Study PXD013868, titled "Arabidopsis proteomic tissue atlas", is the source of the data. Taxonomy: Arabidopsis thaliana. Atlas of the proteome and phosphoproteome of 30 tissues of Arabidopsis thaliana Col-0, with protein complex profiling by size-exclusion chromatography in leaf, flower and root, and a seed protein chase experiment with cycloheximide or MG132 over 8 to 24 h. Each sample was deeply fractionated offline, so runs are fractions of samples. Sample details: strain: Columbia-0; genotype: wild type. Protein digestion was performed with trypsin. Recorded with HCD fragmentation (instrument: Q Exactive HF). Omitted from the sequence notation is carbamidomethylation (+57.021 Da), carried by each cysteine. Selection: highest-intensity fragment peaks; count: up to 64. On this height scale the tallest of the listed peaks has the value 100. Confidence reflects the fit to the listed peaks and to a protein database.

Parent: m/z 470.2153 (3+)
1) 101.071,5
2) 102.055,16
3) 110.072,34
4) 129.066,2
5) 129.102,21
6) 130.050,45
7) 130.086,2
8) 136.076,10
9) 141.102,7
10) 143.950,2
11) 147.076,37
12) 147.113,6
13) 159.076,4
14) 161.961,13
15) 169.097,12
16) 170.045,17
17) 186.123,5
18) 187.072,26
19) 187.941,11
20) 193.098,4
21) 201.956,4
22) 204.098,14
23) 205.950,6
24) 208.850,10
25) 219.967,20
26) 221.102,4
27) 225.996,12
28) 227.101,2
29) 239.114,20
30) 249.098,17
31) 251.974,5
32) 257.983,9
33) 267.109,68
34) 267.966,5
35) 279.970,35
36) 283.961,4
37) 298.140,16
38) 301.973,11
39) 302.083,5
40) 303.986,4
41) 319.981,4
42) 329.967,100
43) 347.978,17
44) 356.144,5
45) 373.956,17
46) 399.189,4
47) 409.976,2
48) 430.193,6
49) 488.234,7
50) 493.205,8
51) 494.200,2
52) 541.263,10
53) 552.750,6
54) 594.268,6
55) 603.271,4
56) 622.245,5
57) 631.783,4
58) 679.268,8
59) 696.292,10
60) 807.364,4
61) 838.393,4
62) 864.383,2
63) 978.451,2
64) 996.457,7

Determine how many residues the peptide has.
Residues: 13.

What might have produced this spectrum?
HEPEEGKPAETGQ (99%)

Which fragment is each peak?
y1	147.076
y2	204.098
b2	267.109
b4	493.205
b5	622.245
b6	679.268
b7	807.364
b9^2	488.234
b10^2	552.750
b11^2	603.271
b12^2	631.783
y1-18	129.066
y1-17	130.050
y2-17	187.072
b2-18	249.098
b11-18^2	594.268
a2	239.114
internal PAE	298.140
internal EPE	356.144
internal PAET	399.189
internal PEEGK	541.263
imm. Q	101.071
imm. E	102.055
imm. H	110.072

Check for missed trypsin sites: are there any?
No missed cleavages.